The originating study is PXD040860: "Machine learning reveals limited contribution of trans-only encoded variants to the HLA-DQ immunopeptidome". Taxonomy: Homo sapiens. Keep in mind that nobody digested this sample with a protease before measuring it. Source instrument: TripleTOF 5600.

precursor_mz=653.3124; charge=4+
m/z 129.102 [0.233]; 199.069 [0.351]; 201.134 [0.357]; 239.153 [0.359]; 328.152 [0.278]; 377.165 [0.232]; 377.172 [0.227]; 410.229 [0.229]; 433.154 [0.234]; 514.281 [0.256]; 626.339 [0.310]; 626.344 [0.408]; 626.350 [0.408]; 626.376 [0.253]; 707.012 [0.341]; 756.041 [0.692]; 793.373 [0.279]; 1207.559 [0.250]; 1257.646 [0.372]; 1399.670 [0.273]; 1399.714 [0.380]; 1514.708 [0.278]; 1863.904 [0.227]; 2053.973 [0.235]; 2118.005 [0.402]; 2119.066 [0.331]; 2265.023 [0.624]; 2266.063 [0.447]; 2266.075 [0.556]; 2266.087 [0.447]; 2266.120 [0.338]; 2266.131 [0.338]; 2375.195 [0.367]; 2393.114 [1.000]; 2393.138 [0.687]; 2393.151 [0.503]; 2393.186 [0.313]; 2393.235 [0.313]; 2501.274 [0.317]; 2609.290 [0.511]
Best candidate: DTQFVRFDSDAASQRMEPRAPW, probability 60% or something unlisted, probability 40%
Assigned peaks:
199.069,b2-H2O
626.339,y5
707.012,y18(3+)
756.041,y19(3+)
1399.670,y12
1514.708,y13
2266.087,y19